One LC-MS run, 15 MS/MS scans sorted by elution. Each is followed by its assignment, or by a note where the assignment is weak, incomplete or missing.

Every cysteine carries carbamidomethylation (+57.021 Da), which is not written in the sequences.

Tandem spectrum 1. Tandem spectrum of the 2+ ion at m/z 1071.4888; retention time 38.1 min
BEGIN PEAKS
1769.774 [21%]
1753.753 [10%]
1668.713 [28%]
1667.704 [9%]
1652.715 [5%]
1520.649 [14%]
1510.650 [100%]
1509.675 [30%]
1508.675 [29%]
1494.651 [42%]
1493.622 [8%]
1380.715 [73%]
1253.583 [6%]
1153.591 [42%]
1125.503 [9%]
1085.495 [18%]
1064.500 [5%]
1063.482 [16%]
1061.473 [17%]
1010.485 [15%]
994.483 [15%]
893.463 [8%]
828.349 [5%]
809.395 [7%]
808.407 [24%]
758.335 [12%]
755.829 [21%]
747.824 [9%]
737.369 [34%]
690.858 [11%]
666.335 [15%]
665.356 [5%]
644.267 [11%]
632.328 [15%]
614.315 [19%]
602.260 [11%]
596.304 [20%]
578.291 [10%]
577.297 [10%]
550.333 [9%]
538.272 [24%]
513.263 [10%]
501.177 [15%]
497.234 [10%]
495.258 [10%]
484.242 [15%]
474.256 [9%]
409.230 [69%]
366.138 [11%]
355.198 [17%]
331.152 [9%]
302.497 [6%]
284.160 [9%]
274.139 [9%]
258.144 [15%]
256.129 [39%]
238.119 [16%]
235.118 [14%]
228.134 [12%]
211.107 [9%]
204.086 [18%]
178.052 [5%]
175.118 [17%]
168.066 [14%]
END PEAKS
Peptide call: ATTVTGTPCQDW[Oxidation]AAQEPHR
Reliability: moderate, 70%
Other possibilities: another sequence or form (very weak, 30%)
Annotation: 175.12: y1+, 235.12: int PH, 256.13: b3-H2O+, 258.14: int VTG, 274.14: b3+, 355.20: b4-H2O+, 409.23: y3+, 474.26: b5+, 501.18: int PCQD, 513.26: b6-H2O+, 538.27: y4+, 614.32: b7-H2O+, 632.33: b7+, 666.34: y5+, 737.37: y6+, 755.83: y12++, 808.41: y7+, 1010.49: y8+, 1125.50: y9+, 1253.58: y10+, 1493.62: y12-NH3+, 1510.65: y12+, 1668.71: y14+, 1769.77: y15+

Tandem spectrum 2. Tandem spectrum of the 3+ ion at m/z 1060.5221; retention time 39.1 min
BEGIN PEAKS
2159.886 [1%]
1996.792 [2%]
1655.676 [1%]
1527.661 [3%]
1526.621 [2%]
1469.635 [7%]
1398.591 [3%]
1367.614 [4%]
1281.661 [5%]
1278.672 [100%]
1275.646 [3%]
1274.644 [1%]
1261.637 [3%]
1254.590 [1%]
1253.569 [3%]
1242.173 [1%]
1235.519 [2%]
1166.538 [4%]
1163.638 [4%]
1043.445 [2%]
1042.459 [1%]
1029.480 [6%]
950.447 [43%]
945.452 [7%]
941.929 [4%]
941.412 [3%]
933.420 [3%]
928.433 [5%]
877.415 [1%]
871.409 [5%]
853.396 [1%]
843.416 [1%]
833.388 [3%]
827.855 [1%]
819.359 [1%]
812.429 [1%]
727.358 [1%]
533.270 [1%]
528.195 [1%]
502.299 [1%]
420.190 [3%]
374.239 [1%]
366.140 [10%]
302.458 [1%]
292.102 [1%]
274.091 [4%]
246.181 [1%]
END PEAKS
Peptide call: unknown

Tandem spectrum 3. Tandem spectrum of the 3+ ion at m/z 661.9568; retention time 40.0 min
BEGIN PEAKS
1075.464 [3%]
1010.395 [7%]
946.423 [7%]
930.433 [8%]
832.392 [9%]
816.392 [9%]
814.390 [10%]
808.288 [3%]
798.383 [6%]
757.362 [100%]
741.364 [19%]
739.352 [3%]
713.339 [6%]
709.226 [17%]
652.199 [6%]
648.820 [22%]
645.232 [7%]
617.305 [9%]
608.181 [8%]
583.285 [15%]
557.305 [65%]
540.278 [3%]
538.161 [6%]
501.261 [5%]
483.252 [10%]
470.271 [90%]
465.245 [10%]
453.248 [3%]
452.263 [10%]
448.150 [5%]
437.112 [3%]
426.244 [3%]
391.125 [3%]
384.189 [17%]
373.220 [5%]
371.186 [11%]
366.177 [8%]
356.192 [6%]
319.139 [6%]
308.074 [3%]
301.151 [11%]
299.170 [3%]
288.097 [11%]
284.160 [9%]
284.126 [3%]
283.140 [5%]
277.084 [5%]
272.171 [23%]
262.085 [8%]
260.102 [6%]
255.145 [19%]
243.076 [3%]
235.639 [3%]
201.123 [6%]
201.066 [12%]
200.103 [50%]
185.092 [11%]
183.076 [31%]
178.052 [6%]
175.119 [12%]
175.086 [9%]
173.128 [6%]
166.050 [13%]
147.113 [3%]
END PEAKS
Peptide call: AQTTVTCM[Oxidation]ENGW[Dioxidation]SPTPR
Reliability: strong, 90%
Matched intensity: 68%; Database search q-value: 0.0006
Annotation: 173.13: int TV-CO, 175.12: y1+, 183.08: b2-NH3+, 185.09: int SP, 200.10: b2+, 201.12: int TV, 235.64: y4++, 255.15: y2-NH3+, 262.09: int TC, 272.17: y2+, 277.08: int M[Oxidation]E, 283.14: b3-H2O+, 284.13: b3-NH3+, 301.15: b3+, 308.07: int CM[Oxidation], 356.19: y3-NH3+, 373.22: y3+, 384.19: b4-H2O+, 391.13: int M[Oxidation]EN, 437.11: int CM[Oxidation]E, 448.15: int M[Oxidation]ENG, 452.26: y4-H2O+, 453.25: y4-NH3+, 470.27: y4+, 483.25: b5-H2O+, 501.26: b5+, 538.16: int TCM[Oxidation]E, 540.28: y5-NH3+, 557.31: y5+, 757.36: y6-H2O+, 814.39: y7-H2O+, 832.39: y7+, 946.42: y8+, 1075.46: y9+

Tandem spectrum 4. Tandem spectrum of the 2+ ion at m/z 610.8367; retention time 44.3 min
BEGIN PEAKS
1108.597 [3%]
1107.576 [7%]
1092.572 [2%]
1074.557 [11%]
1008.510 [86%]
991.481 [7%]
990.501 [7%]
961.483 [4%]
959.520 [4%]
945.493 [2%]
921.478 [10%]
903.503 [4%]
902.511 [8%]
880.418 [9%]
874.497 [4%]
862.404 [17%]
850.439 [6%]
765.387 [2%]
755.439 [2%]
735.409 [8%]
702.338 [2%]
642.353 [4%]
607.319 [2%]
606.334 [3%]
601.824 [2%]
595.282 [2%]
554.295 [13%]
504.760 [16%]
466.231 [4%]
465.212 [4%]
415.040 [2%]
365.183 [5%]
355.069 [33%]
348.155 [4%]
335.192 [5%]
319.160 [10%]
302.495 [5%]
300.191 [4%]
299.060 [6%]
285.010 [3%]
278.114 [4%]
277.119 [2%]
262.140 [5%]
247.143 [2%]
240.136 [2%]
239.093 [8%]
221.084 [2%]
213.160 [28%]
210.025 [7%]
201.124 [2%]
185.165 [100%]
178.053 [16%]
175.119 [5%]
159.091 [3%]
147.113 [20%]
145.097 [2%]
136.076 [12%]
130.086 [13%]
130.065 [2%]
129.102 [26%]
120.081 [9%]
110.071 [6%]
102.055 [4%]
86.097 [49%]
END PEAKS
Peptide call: LVSAN[Deamidated]RLFGDK
Reliability: very strong, 99%
Matched intensity: 70%; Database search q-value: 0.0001
Annotation: 86.10: imm L/I, 120.08: imm F, 129.10: y1-H2O+, 130.09: y1-NH3+, 147.11: y1+, 185.17: a2+, 213.16: b2+, 262.14: y2+, 300.19: b3+, 319.16: y3+, 466.23: y4+, 504.76: y9++, 554.30: y10++, 601.82: precursor-H2O++, 642.35: b6+, 735.41: y6+, 755.44: b7+, 850.44: y7+, 902.51: b8+, 921.48: y8+, 959.52: b9+, 990.50: y9-H2O+, 991.48: y9-NH3+, 1008.51: y9+, 1074.56: b10+, 1107.58: y10+

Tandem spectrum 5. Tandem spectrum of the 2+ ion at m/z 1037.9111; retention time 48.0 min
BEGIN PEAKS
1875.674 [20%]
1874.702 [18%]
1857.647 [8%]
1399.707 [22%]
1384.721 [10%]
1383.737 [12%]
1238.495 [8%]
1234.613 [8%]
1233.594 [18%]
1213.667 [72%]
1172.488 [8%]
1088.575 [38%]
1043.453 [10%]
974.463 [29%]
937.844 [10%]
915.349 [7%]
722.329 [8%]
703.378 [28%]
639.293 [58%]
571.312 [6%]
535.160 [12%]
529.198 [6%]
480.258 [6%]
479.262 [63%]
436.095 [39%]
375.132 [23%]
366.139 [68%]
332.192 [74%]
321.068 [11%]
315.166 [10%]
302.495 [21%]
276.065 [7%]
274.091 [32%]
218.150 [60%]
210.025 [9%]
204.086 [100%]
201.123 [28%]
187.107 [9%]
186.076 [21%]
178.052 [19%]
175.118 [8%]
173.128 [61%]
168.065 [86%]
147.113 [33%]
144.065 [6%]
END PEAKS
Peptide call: SLGE[Dehydrated]CCDVEDSTTCFNAK
Reliability: weak, 45%
Other possibilities: SLGECCD[Dehydrated]VEDSTTCFNAK (very weak, 35%); another sequence or form (very weak, 20%)
Annotation, assuming the first: 147.11: y1+, 173.13: a2+, 201.12: b2+, 218.15: y2+, 315.17: y3-NH3+, 332.19: y3+, 375.13: int CDV, 436.10: int CCD, 479.26: y4+, 535.16: int CCDV, 639.29: y5+, 722.33: y6-H2O+, 937.84: y16++, 1043.45: y9+, 1172.49: y10+, 1857.65: b16+, 1874.70: y16+

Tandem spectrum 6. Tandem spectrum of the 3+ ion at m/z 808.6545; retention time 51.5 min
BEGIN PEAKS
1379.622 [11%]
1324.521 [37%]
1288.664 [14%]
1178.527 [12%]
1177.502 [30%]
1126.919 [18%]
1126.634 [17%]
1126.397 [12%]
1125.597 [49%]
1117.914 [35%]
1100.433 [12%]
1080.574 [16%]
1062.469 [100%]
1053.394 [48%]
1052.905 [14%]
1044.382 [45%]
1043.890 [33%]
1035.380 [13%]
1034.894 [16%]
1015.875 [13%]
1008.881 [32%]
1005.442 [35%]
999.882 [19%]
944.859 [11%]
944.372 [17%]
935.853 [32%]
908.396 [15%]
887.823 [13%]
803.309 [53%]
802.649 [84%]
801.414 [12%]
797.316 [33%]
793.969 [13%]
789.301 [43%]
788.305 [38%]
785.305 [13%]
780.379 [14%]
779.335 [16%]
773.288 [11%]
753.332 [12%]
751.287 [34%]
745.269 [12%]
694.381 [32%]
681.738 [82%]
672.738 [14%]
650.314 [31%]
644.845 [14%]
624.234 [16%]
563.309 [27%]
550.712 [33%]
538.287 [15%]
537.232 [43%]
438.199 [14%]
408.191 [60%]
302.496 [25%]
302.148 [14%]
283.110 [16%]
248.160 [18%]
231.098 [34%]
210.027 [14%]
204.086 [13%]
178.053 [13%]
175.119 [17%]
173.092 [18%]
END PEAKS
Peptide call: ATFGCHDGYSLDGPEEIECTK with a potassium ion in place of a proton (+37.956 Da) (unlocalised)
Reliability: strong, 90%
Annotation: 173.09: b2+, 248.16: y2+, 302.15: b3-H2O+, 408.19: y3+, 537.23: y4+, 624.23: b11++, 650.31: y5+, 672.74: b12-H2O++, 681.74: b12++, 751.29: y19+++, 802.65: precursor-H2O+++, 887.82: b16++, 908.40: y7+, 935.85: y16-NH3++, 944.37: b17++, 999.88: b18-H2O++, 1005.44: y8+, 1008.88: b18++, 1015.88: y17-NH3++, 1043.89: y18-H2O++, 1044.38: y18-NH3++, 1052.91: y18++, 1062.47: y9+, 1117.91: y19-NH3++, 1177.50: y10+

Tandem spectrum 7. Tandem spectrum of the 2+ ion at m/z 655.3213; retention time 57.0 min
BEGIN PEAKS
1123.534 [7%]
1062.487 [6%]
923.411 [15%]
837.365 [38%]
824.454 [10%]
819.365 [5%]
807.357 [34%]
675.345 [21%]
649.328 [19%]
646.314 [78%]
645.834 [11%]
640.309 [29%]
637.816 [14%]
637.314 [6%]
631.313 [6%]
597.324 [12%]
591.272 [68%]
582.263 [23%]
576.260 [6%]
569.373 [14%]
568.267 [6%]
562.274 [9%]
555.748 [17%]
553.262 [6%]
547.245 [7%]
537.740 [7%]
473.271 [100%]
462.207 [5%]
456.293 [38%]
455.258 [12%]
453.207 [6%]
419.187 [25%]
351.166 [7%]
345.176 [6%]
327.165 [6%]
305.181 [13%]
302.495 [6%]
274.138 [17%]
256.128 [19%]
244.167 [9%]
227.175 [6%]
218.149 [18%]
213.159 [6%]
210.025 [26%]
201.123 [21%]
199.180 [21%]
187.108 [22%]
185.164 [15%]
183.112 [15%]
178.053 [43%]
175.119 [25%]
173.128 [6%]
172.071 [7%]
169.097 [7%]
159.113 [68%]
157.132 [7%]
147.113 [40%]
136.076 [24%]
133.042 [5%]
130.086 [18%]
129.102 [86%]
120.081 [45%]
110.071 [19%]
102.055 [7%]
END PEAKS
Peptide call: SVSLPSLDPASAK with a calcium ion in place of two protons (+37.947 Da) (unlocalised)
Reliability: strong, 90%
Annotation: 129.10: y1-H2O+, 130.09: y1-NH3+, 147.11: y1+, 159.11: a2+, 169.10: b2-H2O+, 187.11: b2+, 201.12: y2-NH3+, 218.15: y2+, 256.13: b3-H2O+, 274.14: b3+, 305.18: y3+, 327.17: int PASA, 453.21: y9-H2O++, 455.26: y5-H2O+, 462.21: y9++, 473.27: y5+, 553.26: y11-H2O++, 562.27: y11++, 646.31: precursor-H2O++, 819.37: b8-H2O+, 837.37: b8+, 923.41: y9+, 1123.53: y11+

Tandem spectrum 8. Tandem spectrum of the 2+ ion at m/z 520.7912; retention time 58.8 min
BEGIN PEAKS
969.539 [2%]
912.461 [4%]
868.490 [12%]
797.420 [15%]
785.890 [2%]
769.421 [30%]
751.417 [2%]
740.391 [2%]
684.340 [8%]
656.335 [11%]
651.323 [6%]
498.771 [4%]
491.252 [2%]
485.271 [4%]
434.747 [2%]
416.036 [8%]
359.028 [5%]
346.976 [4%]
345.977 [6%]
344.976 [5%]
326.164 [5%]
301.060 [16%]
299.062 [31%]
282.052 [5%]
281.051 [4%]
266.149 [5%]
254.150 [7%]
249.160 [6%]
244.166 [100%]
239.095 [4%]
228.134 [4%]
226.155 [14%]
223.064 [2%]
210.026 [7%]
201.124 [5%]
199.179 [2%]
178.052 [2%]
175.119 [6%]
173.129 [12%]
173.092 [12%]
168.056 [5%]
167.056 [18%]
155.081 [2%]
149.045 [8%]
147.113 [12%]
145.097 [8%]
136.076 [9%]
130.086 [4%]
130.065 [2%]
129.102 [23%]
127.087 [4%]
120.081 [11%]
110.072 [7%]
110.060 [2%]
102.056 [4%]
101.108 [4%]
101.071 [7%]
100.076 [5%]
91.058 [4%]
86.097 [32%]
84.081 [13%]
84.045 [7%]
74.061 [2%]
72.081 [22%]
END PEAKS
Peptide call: ATGQ[Deamidated]KAAPAPK
Reliability: weak, 40%
Other possibilities: another sequence or form (weak, 60%)
Annotation: 74.06: imm T, 84.08: imm K-NH3, 101.11: imm K, 129.10: y1-H2O+, 130.09: y1-NH3+, 145.10: a2+, 147.11: y1+, 155.08: b2-H2O+, 173.09: b2+, 226.16: y2-H2O+, 244.17: y2+, 266.15: int PAP, 434.75: y9++, 485.27: y10++, 769.42: a9+, 797.42: b9+, 868.49: y9+, 969.54: y10+

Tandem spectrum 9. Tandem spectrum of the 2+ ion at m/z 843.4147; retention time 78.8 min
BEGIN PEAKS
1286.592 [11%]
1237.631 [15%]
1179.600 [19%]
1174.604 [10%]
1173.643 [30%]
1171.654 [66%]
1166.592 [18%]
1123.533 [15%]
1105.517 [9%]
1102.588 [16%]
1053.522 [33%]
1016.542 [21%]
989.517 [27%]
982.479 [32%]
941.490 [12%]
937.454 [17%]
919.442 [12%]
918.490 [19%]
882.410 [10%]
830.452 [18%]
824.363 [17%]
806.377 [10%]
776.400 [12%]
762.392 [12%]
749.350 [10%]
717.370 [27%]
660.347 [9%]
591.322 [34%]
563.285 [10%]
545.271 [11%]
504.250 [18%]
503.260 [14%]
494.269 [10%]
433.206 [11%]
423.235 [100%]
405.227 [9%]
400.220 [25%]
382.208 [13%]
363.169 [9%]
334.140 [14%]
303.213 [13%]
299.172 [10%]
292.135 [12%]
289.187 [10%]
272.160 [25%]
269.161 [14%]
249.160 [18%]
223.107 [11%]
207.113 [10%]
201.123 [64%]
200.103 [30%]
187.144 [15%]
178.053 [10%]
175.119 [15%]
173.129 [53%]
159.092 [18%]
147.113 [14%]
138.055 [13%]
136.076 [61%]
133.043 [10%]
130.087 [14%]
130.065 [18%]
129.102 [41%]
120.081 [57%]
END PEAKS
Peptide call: SIAQYWLGCP[Oxidation]APGHL
Reliability: very weak, 30%
Other possibilities: another sequence or form (moderate, 70%)
Annotation: 133.04: imm C(cam), 136.08: imm Y, 159.09: imm W, 173.13: a2+, 201.12: b2+, 269.16: y2+, 272.16: b3+, 382.21: b4-H2O+, 400.22: b4+, 405.23: y4-H2O+, 423.24: y4+, 494.27: y5+, 545.27: b5-H2O+, 563.29: b5+, 749.35: b6+, 824.36: y8+, 937.45: y9+, 1123.53: y10+, 1286.59: y11+

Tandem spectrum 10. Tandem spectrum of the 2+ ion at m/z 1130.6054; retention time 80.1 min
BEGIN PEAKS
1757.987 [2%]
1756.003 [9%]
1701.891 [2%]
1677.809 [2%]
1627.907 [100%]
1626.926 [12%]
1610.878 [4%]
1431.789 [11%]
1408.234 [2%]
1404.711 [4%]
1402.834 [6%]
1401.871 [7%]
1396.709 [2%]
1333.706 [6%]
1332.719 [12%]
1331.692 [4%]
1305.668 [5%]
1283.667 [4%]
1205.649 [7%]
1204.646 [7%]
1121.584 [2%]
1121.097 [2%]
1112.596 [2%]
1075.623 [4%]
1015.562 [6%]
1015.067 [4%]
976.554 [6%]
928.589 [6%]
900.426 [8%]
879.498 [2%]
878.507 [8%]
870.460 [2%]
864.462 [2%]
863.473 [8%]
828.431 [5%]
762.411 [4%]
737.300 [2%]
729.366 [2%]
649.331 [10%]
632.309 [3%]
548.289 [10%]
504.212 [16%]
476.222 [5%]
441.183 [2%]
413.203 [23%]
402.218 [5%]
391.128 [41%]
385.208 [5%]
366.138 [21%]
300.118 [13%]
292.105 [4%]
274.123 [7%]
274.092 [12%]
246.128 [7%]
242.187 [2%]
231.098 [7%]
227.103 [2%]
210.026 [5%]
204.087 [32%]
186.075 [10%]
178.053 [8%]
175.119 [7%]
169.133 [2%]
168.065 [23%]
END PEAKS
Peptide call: TECIKPVVQEVLTITPFQ[Deamidated]R at M+1
Reliability: strong, 90%
Matched intensity: 57%
Annotation: 175.12: y1+, 231.10: b2+, 242.19: int IK, 246.13: int CI-CO, 274.12: int CI, 391.13: b3+, 402.22: int CIK, 476.22: a4+, 504.21: b4+, 548.29: y4+, 632.31: b5+, 649.33: y5+, 729.37: b6+, 762.41: y6+, 828.43: b7+, 863.47: y7+, 878.51: y15++, 976.55: y8+, 1015.07: y17++, 1015.56: y17++ iso1, 1075.62: y9+, 1121.10: precursor-H2O++, 1121.58: precursor-NH3++, 1204.65: y10+, 1205.65: y10+ iso1, 1283.67: b11+, 1332.72: y11+, 1431.79: y12+, 1610.88: b14+, 1627.91: y14+, 1756.00: y15+

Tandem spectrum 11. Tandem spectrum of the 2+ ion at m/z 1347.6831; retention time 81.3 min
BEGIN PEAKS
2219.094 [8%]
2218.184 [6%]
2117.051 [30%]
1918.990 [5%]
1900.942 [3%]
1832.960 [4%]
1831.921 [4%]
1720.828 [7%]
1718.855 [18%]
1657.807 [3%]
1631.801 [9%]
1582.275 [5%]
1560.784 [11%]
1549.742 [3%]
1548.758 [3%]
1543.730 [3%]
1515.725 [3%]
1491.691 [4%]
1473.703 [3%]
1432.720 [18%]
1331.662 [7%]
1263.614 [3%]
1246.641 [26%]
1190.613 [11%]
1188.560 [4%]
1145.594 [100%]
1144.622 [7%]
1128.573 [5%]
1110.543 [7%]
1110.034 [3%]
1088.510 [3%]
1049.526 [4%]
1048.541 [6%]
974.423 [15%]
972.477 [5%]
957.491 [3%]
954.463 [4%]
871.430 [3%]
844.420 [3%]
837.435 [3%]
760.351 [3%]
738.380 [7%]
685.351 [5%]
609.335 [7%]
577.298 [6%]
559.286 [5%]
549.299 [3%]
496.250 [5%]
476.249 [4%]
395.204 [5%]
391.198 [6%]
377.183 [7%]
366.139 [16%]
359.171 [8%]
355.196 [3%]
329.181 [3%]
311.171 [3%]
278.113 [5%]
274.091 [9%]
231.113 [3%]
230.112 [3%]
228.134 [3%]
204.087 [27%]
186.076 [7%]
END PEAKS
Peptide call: FTQVTPTSLSAQWTPPNVQ[Deamidated]LTGYR at M+1
Reliability: strong, 90%
Matched intensity: 61%
Annotation: 228.13: int QV, 230.11: int TQ, 231.11: b2-H2O+, 311.17: int PNV, 329.18: int TQV, 359.17: b3-H2O+, 377.18: b3+, 395.20: y3+, 476.25: b4+, 496.25: y4+, 549.30: a5+, 559.29: b5-H2O+, 577.30: b5+, 609.34: y5+, 738.38: y6+, 837.44: y7+, 844.42: b8-H2O+, 957.49: b9-H2O+, 1048.54: y9+, 1128.57: y10-NH3+, 1145.59: y10+, 1246.64: y11+, 1432.72: y12+, 1543.73: y13-NH3+, 1548.76: b14+, 1560.78: y13+, 1631.80: y14+, 1718.86: y15+, 1831.92: y16+, 1900.94: y17-H2O+, 1918.99: y17+, 2117.05: y19+

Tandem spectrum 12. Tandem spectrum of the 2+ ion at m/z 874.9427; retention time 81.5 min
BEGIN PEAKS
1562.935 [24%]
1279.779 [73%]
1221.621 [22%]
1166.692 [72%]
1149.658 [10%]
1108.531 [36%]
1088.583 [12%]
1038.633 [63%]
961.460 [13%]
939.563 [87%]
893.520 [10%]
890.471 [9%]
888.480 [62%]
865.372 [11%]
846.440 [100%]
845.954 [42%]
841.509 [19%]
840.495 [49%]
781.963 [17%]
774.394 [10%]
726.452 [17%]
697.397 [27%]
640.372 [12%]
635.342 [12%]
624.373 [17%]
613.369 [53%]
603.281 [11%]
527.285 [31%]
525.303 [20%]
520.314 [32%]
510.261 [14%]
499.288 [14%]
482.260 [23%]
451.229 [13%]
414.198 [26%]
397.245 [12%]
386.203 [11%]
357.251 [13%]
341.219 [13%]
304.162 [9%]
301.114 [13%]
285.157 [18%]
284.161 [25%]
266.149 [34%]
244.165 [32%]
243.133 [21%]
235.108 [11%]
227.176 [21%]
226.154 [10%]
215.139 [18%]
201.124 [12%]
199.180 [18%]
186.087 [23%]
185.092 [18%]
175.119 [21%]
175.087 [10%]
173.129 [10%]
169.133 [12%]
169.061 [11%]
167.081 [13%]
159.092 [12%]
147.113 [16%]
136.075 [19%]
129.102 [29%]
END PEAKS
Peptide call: IEGNLIFDPNN[Deamidated]YLPK at M+1
Reliability: strong, 90%
Matched intensity: 35%
Annotation: 129.10: y1-H2O+, 136.08: imm Y, 147.11: y1+, 215.14: a2+, 226.15: y2-H2O+, 243.13: b2+, 244.17: y2+, 285.16: int GNL, 301.11: int EGN, 341.22: int NLI, 357.25: y3+, 386.20: a4+, 414.20: b4+, 499.29: a5+, 510.26: b5-NH3+, 520.31: y4+, 527.29: b5+, 603.28: int PNN[Deamidated]YL, 635.34: y5+, 640.37: b6+, 846.44: y7+, 961.46: y8+, 1108.53: y9+, 1221.62: y10+

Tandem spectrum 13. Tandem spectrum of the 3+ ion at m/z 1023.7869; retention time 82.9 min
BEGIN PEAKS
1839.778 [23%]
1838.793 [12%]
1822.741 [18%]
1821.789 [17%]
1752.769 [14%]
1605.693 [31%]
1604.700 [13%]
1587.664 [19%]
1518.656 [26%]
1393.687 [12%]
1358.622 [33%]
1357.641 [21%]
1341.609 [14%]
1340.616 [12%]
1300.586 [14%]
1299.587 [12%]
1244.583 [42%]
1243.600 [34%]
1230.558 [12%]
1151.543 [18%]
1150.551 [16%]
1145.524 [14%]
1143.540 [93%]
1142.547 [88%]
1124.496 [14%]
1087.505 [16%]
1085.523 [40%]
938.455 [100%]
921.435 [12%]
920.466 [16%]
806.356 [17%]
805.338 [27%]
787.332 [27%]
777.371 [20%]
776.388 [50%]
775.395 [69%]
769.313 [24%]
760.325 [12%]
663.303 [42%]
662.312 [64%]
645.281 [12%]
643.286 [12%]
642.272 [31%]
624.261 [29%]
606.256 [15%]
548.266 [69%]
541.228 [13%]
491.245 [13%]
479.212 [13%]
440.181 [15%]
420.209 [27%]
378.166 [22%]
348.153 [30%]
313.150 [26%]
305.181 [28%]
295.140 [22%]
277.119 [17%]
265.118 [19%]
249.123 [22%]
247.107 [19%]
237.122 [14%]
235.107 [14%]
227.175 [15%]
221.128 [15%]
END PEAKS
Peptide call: YTTFEYPNTISFSCN[Deamidated]TGFYLNGADSAK
Reliability: strong, 90%
Matched intensity: 77%; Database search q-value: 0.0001
Annotation: 221.13: int TF-CO, 235.11: int SF, 237.12: a2+, 247.11: b2-H2O+, 249.12: int TF, 265.12: b2+, 277.12: int FE, 295.14: int PNT-H2O, 305.18: y3+, 313.15: int PNT, 348.15: b3-H2O+, 378.17: int TFE, 420.21: y4+, 440.18: int FEY, 479.21: int TTFE, 491.25: y5+, 541.23: int TFEY, 548.27: y6+, 624.26: b5-H2O+, 642.27: b5+, 645.28: y7-NH3+, 662.31: y7+, 775.40: y8+, 787.33: b6-H2O+, 805.34: b6+, 921.44: y9-NH3+, 938.46: y9+, 1085.52: y10+, 1124.50: y21-NH3++, 1142.55: y11+, 1143.54: y11+ iso1, 1230.56: b10+, 1243.60: y12+, 1299.59: b11-H2O+, 1300.59: b11-NH3+, 1340.62: y13-H2O+, 1341.61: y13-NH3+, 1358.62: y13+, 1518.66: y14+, 1587.66: y15-H2O+, 1605.69: y15+, 1752.77: y16+, 1821.79: y17-H2O+, 1822.74: y17-NH3+, 1839.78: y17+

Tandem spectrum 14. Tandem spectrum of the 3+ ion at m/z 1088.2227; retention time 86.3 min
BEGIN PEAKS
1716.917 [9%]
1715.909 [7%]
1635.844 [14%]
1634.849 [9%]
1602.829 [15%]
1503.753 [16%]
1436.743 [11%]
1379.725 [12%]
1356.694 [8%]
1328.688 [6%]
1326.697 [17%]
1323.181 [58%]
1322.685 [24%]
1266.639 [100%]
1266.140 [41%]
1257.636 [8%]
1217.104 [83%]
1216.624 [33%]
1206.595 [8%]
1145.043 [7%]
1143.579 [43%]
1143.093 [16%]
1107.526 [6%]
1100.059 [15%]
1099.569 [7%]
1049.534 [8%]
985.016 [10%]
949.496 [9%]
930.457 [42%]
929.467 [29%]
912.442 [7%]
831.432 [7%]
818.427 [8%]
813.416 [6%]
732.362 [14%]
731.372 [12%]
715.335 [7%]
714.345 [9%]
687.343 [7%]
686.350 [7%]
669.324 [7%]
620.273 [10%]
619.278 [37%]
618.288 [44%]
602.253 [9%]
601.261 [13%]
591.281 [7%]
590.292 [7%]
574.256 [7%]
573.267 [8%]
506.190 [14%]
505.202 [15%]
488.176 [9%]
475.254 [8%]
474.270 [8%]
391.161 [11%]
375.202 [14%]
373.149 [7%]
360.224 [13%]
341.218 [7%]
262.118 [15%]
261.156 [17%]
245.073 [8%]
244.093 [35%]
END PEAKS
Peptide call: DQFNLIVFSTEATQWRPSLVPASAEN[Deamidated]VNK
Reliability: strong, 90%
Matched intensity: 61%; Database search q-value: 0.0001
Annotation: 244.09: b2+, 261.16: y2+, 262.12: int FN, 341.22: int NLI, 360.22: y3+, 373.15: b3-H2O+, 375.20: int FNL, 391.16: b3+, 475.25: y4+, 488.18: b4-NH3+, 505.20: b4+, 590.29: a5+, 601.26: b5-NH3+, 618.29: b5+, 714.35: b6-NH3+, 731.37: b6+, 813.42: b7-NH3+, 912.44: y9-H2O+, 930.46: y9+, 949.50: y17++, 985.02: y18++, 1049.53: y19++, 1100.06: y20++, 1143.58: y21++, 1217.10: y22++, 1257.64: y23-H2O++, 1266.64: y23++, 1323.18: y24++, 1326.70: y13+, 1379.73: y25++, 1436.74: y26++

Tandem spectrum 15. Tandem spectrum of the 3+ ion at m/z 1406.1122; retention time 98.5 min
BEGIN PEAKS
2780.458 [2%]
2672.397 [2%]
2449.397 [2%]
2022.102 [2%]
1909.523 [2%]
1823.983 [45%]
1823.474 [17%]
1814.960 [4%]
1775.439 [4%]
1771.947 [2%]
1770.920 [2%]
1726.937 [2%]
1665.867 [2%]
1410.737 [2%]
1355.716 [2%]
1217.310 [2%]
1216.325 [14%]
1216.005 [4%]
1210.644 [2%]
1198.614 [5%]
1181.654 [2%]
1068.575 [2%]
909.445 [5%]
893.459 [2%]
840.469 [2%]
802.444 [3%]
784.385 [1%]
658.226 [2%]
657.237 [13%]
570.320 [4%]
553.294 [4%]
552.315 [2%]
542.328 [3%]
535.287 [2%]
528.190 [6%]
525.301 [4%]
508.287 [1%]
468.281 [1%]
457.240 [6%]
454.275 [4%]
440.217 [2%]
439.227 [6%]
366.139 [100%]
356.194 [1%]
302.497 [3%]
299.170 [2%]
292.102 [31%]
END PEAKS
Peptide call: NALTGLPPGLFQ[Deamidated]ASATLDTLVLKENQLEVLEVSWLHGLK
Reliability: moderate, 75%
Other possibilities: NALTGLPPGLFQASATLDTLVLKEN[Deamidated]QLEVLEVSWLHGLK (very weak, 5%); NALTGLPPGLFQASATLDTLVLKENQLEVLEVSWLHGLK at M+1 (very weak, 5%)
Annotation, assuming the first: 299.17: b3+, 356.19: int NQL, 439.23: b5-H2O+, 440.22: b5-NH3+, 454.28: y4+, 457.24: b5+, 542.33: a6+, 552.32: b6-H2O+, 553.29: b6-NH3+, 570.32: b6+, 840.47: y7+, 1068.58: y9+, 1181.65: y10+, 1210.64: b12+, 1726.94: y31++, 1775.44: y32++, 1814.96: y33-H2O++, 1823.98: y33++, 2022.10: y17+

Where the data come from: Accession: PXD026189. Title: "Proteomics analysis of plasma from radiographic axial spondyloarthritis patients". The sample was taken from Homo sapiens. Plasma depleted of six abundant proteins (Hu6 affinity cartridge), short SDS-PAGE migration, single band excised, trypsin digestion, label-free LC-MS/MS on Q Exactive HF. The protease used was trypsin. Instrument: Q Exactive HF.